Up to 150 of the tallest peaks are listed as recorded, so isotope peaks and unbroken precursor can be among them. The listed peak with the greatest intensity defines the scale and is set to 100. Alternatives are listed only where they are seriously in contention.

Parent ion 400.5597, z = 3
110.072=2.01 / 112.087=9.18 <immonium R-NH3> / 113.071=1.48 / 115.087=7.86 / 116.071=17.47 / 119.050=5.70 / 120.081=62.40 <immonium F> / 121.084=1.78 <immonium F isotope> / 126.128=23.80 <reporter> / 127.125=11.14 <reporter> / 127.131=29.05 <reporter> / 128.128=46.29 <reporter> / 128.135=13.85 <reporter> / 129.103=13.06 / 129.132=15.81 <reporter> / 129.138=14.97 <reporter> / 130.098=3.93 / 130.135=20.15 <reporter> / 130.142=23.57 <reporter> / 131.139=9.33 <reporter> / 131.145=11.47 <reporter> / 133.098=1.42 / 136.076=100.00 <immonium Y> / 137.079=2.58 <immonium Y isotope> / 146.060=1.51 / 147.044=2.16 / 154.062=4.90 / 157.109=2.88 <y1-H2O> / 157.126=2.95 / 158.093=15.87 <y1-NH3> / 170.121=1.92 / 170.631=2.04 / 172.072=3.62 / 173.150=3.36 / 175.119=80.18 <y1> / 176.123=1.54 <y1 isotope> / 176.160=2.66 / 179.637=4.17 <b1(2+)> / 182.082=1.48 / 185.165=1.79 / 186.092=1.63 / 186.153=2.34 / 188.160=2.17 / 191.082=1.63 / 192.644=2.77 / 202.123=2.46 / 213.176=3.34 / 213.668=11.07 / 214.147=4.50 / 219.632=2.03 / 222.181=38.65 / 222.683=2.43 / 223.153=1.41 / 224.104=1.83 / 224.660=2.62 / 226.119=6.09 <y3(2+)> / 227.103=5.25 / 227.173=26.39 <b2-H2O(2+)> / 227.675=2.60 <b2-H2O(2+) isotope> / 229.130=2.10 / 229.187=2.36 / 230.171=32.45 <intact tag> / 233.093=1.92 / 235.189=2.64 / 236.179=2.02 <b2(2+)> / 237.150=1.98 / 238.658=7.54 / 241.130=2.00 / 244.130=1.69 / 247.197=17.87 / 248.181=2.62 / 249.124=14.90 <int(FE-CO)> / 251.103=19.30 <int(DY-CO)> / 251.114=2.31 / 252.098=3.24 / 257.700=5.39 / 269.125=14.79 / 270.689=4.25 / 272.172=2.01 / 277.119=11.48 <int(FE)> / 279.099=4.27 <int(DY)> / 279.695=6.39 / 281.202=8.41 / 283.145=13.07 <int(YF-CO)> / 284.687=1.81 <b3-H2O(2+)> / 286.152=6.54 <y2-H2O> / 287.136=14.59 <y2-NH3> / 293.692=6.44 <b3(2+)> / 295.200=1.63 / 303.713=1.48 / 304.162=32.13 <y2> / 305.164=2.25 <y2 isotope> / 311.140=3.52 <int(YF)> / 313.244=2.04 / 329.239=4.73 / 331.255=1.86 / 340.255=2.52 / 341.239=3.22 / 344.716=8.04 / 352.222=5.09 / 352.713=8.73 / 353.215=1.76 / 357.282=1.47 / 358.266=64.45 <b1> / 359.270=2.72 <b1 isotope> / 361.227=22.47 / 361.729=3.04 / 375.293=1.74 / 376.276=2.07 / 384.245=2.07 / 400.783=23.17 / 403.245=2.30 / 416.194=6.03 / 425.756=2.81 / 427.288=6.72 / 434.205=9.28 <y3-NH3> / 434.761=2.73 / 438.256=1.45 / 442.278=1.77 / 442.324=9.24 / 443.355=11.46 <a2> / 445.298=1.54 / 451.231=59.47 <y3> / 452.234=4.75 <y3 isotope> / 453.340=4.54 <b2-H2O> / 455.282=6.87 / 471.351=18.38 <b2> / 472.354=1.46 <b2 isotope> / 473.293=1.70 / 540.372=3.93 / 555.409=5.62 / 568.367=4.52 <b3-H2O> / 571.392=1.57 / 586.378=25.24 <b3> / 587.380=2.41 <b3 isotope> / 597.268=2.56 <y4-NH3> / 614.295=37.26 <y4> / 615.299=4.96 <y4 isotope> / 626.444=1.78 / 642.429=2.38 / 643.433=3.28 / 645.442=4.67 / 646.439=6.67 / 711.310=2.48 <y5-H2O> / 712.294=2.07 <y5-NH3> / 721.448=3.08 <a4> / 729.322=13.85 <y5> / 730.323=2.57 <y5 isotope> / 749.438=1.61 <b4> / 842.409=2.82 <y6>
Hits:
* (+229.16)-KIDYFER (prob. 90%)
Mods: a TMT 6/10/11-plex tag on the N-terminus
Calculated monoisotopic mass: 1198.6549 Da
Precursor error: +2.0 ppm
Bonds covered: 6 of 6
Organism: Drosophila melanogaster

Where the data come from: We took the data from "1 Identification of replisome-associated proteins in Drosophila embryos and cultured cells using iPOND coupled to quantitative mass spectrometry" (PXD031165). The analysed material came from Drosophila melanogaster. iPOND (isolation of proteins on nascent DNA) coupled to TMT quantitative proteomics was used to identify replication fork-associated proteins in post-MZT Drosophila embryos and cultured S2 cells. EdU pulse-labelled samples were compared with thymidine chase controls across biological replicates multiplexed in one TMT experiment per system. The sample: extract: iPOND streptavidin pull-down of EdU-labelled nascent chromatin; multiplexed conditions: EdU pulse and thymidine chase replicates. Digested with trypsin. Peptides were fragmented with HCD.